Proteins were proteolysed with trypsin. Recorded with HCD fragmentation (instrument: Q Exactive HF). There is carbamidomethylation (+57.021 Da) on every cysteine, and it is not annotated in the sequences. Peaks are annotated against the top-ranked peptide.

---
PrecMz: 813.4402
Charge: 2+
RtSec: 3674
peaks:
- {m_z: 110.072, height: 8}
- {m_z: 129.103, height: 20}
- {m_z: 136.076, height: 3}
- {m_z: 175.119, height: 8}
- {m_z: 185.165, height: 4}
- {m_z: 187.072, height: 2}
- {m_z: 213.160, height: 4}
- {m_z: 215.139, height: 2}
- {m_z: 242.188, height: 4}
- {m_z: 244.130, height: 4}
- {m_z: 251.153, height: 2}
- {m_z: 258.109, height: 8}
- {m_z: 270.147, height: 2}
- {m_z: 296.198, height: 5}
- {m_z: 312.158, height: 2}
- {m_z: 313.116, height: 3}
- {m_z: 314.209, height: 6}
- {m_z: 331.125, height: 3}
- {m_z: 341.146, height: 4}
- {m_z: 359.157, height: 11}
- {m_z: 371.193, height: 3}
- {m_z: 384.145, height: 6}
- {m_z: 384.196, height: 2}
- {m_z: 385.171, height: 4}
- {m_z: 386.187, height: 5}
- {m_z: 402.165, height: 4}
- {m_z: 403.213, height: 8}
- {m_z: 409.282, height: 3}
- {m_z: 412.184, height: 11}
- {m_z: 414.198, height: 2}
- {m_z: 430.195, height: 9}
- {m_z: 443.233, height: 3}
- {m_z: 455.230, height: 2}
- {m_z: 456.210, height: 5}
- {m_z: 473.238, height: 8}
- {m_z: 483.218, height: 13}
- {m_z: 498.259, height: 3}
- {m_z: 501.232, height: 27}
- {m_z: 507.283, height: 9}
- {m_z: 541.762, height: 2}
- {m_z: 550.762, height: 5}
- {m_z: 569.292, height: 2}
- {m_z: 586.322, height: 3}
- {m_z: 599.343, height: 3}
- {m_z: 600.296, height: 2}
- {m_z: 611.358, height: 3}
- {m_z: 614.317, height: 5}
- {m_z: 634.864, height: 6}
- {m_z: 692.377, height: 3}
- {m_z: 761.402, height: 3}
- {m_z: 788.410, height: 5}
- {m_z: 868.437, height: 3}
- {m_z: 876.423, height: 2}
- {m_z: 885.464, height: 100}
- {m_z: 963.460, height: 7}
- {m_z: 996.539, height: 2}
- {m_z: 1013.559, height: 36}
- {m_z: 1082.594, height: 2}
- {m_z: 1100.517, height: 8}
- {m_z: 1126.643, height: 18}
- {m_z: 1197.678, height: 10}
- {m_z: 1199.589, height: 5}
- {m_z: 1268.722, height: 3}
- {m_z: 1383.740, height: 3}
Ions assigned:
Imm-H: 110.072
y1+: 175.119
a2+: 185.165
b2+: 213.160
b3-H2O+: 296.198
b3+: 314.209
b4-H2O+: 409.282
y9-H2O++: 541.762
y9++: 550.762
y10++: 600.296
y6+: 761.402
y7+: 876.423
y8+: 963.460
y9+: 1100.517
y10+: 1199.589
Proposed peptide: VLTIVHSDCALLER
Chance of being right: 0.99
Not ruled out: none
Elemental formula: C70H120N20O22S
Explained intensity: 15%
Measured neutral mass: 1624.866 Da
Order taken from the database: V1-L2, C9-E13